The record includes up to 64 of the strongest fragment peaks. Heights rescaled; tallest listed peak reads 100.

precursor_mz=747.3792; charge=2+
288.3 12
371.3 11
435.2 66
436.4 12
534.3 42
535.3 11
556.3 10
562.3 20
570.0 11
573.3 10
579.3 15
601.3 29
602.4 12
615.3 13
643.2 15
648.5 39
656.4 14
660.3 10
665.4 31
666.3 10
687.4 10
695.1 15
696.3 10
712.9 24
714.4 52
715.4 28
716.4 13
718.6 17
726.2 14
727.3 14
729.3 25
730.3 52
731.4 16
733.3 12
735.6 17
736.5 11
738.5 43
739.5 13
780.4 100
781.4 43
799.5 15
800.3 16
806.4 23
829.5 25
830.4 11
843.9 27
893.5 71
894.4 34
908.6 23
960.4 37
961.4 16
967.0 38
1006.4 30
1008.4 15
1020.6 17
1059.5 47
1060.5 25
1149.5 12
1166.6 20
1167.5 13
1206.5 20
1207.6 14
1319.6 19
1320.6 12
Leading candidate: VVEC[Carbamidomethyl]LLDMVM[Oxidation]LR
Confidence in the match: 99%
Modifications: carbamidomethylation on C4 and oxidation on M10 | Elemental formula: C63H112N16O19S3 | Monoisotopic mass: 1492.7452 Da | Precursor mass error: -0.9 ppm | Matched intensity: 62% | Backbone bonds with an ion: 10 of 11 | Precursor neutral mass: 1492.744 Da | Order taken from the database: none
Matched peaks: 288.3 -> y2; 435.2 -> y3; 436.4 -> y3 isotope; 534.3 -> y4; 535.3 -> y4 isotope; 573.3 -> a5; 601.3 -> b5; 602.4 -> b5 isotope; 648.5 -> y10(2+); 665.4 -> y5; 666.3 -> y5 isotope; 714.4 -> b6; 715.4 -> b6 isotope; 738.5 -> p-18(2+); 780.4 -> y6; 781.4 -> y6 isotope; 829.5 -> b7; 830.4 -> b7 isotope; 893.5 -> y7; 894.4 -> y7 isotope; 960.4 -> b8; 961.4 -> b8 isotope; 1006.4 -> y8; 1059.5 -> b9; 1060.5 -> b9 isotope; 1166.6 -> y9; 1167.5 -> y9 isotope; 1206.5 -> b10; 1207.6 -> b10 isotope; 1319.6 -> b11; 1320.6 -> b11 isotope

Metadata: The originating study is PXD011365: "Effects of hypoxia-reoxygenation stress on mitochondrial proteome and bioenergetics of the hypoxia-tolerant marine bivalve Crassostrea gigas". This one is from Magallana gigas. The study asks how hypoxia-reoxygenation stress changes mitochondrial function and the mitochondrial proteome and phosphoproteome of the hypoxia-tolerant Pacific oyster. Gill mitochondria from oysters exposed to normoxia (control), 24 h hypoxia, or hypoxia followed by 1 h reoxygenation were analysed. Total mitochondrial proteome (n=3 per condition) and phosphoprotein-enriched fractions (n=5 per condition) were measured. Conditions of this sample: material: gill mitochondria; extract: phosphoprotein-enriched mitochondrial proteins. The protease here was trypsin. MS2 resolution: low (0.5 m/z tolerance).